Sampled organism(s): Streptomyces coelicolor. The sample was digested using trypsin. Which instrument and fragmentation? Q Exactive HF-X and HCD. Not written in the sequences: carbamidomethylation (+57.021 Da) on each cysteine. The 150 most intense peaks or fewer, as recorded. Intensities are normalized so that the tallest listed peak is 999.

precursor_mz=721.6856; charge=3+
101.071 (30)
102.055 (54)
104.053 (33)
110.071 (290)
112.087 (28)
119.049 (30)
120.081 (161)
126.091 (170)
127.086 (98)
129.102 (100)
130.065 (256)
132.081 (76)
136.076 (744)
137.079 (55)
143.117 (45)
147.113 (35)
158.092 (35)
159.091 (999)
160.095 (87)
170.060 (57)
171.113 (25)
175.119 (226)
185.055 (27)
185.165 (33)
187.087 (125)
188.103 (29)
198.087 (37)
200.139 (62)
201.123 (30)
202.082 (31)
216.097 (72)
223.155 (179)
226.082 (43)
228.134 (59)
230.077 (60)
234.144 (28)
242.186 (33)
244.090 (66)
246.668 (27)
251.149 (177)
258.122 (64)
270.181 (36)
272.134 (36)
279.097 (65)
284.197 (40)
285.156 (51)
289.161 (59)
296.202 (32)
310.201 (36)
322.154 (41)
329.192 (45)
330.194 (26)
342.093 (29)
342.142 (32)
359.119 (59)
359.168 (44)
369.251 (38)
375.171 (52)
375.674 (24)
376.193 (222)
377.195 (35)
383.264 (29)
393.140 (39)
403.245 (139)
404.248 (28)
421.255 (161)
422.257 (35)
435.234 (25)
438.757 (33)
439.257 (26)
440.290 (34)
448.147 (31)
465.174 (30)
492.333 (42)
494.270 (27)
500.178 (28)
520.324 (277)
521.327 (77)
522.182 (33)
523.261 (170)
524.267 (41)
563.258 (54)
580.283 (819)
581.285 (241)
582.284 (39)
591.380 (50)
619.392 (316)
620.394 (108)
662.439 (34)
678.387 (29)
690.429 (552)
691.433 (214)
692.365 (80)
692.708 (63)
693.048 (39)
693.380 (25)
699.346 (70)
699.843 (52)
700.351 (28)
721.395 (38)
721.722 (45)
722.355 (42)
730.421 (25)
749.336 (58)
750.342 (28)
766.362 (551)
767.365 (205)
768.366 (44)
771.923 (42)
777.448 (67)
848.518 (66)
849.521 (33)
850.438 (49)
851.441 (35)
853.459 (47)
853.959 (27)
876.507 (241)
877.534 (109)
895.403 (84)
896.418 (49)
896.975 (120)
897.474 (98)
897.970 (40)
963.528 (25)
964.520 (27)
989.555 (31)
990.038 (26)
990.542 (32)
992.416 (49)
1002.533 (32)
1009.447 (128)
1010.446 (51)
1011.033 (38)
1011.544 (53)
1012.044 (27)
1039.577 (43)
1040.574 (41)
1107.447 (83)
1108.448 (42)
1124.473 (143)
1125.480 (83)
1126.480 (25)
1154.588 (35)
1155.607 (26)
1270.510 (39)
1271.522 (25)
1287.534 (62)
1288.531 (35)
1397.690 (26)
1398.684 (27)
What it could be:
1. HIK[Acetyl]VVAWYDNEWGFSNR 0.99
Molecular formula: C101H139N27O27; Theoretical neutral mass: 2162.0334 Da; Error: +0.7 ppm; Bonds covered: 15 of 16; Organism: Streptomyces coelicolor; Measured neutral mass: 2162.035 Da; Order not shown by the fragments: H1-I2
Explained peaks:
  102.055 imm(E)
  110.071 imm(H)
  112.087 imm(R-NH3)
  120.081 imm(F)
  126.091 imm(K(ac)-NH3)
  136.076 imm(Y)
  137.079 imm(Y) M+1
  143.117 imm(K(ac))
  158.092 y1-NH3
  159.091 imm(W)
  160.095 imm(W) M+1
  171.113 internal VA
  175.119 y1
  202.082 internal SN
  216.097 internal NE-CO
  223.155 a2
  226.082 internal NE-H2O
  230.077 internal DN
  242.186 internal K[Acetyl]V-CO
  244.090 internal NE
  251.149 b2
  258.122 internal AW
  270.181 internal K[Acetyl]V
  272.134 y2-NH3
  279.097 internal YD
  284.197 internal IK[Acetyl]
  289.161 y2
  310.201 b5++
  359.119 internal DNE
  359.168 y3-NH3
  369.251 internal K[Acetyl]VV
  375.171 y6-NH3++
  375.674 y6-NH3++ M+1
  376.193 y3
  377.195 y3 M+1
  383.264 internal IK[Acetyl]V
  393.140 internal YDN
  403.245 b3-H2O
  404.248 b3-H2O M+1
  421.255 b3
  422.257 b3 M+1
  438.757 b7++
  439.257 b7++ M+1
  465.174 internal WYD
  520.324 b4
  521.327 b4 M+1
  522.182 internal YDNE
  523.261 y4
  524.267 y4 M+1
  563.258 y5-NH3
  580.283 y5
  581.285 y5 M+1
  582.284 y5 M+2
  619.392 b5
  620.394 b5 M+1
  662.439 a6
  690.429 b6
  691.433 b6 M+1
  699.346 b11++
  699.843 b11++ M+1
  700.351 b11++ M+2
  749.336 y6-NH3
  750.342 y6-NH3 M+1
  766.362 y6
  767.365 y6 M+1
  768.366 y6 M+2
  848.518 a7
  849.521 a7 M+1
  876.507 b7
  895.403 y7
  992.416 y8-NH3
  1009.447 y8
  1010.446 y8 M+1
  1039.577 b8
  1040.574 b8 M+1
  1107.447 y9-NH3
  1108.448 y9-NH3 M+1
  1124.473 y9
  1125.480 y9 M+1
  1126.480 y9 M+2
  1154.588 b9
  1270.510 y10-NH3
  1271.522 y10-NH3 M+1
  1287.534 y10
  1288.531 y10 M+1
  1397.690 b11
  1398.684 b11 M+1